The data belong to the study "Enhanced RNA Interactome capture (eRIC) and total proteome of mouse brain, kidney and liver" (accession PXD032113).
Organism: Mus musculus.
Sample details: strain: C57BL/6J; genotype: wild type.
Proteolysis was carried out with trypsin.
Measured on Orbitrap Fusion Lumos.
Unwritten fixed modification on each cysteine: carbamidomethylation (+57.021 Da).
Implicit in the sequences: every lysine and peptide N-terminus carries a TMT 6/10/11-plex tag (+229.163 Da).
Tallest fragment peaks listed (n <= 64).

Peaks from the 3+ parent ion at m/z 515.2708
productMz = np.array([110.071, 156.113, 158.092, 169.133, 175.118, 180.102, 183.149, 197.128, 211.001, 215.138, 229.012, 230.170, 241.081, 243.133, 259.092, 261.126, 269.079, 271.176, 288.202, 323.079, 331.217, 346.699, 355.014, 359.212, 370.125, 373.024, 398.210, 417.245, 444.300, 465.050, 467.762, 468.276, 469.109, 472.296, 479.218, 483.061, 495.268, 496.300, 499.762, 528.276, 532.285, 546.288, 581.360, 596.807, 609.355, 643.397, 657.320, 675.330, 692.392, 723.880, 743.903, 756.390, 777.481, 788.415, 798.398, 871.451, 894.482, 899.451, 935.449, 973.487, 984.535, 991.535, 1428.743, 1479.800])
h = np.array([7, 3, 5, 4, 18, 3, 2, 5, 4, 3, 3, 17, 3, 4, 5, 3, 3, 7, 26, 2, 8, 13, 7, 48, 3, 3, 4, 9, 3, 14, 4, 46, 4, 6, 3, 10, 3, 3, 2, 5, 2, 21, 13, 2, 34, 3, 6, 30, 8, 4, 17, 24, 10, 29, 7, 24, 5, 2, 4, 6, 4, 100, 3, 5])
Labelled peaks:
ion	m/z
y1 +R	175.118
y2 +L	288.202
y3 +E	417.245
y4 +E	546.288
y5 +E	675.330
y6 +L	788.415
y7 +M(ox)	935.449
b1 +E	359.212
b3 +HL	609.355
b4 +M(ox)	756.390
b6++ +LE	499.762
y1-NH3	158.092
y2-NH3	271.176
y4-H2O	528.276
y5-H2O	657.320
y7-CH4SO	871.451
y8-CH4SO	984.535
b4-CH4SO	692.392
a1	331.217
a2	468.276
a3	581.360
int. LE-CO	215.138
int. EE-H2O	241.081
int. LE	243.133
int. EE	259.092
int. LM(ox)	261.126
imm. H	110.071
intact tag	230.170
Putative IDs:
  EHLM(ox)LEEELR (fairly high)
Monoisotopic mass: 1542.7915 Da; Precursor mass error: -0.6 ppm; Matched intensity: 60%; Source protein: Desmoplakin (Dsp, E9Q557); Position in protein: 1728-1737; Precursor neutral mass: 1542.791 Da; Stretches of unproven order: H2-L3